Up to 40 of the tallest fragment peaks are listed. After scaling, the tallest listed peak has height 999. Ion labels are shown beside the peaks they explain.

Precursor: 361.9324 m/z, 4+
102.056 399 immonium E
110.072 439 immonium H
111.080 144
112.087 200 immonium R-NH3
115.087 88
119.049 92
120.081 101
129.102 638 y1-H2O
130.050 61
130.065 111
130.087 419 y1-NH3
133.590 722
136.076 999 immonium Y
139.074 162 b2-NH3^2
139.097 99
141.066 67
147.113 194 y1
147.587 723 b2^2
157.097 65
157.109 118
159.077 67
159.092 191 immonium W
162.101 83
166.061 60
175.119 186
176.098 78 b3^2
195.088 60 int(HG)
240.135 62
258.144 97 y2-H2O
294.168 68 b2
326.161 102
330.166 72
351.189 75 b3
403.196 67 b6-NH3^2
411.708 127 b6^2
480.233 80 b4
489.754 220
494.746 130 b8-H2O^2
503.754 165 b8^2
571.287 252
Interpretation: RHGEWRPSYEK
Confidence: 0.99
PTMs: none
Molecular formula: C64H93N21O18
Backbone bonds with an ion: 6 of 10
Residues whose order the peaks leave open: R1-H2, W5-R6, P7-S8, Y9-E10

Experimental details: The digesting enzyme was trypsin. The fragmentation method was HCD.